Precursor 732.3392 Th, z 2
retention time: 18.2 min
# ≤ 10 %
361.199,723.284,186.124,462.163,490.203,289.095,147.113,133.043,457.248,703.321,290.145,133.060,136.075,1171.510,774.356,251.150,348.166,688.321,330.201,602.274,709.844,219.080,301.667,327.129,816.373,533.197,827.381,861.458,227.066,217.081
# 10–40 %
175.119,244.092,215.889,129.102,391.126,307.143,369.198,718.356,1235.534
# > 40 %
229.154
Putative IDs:
#1 DQM(+15.99)AATEQDKTPL	99%
PTMs: oxidation on M3 | Share of listed intensity explained: 40% | Bond coverage: 6 of 12 | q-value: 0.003 | Taxon: Mus musculus | Measured neutral mass: 1462.664 Da | Cleavage: one end was not made by the enzyme
Annotated peaks:
b2-NH3 227.07
y2 229.15
b2 244.09
b3-CH4SO 327.13
y3 330.20
b3 391.13
b4 462.16
b5 533.20
y11-NH3^2 602.27
b11-CH4SO 1171.51

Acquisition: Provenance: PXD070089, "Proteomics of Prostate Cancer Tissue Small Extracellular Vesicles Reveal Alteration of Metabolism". Material from Mus musculus was analysed. Sample details: material: prostate tissue small extracellular vesicles; extract: ultracentrifugation with iodixanol density cushion. The digest was prepared with trypsin. Tandem mass spectra were obtained on Q Exactive HF by means of HCD fragmentation.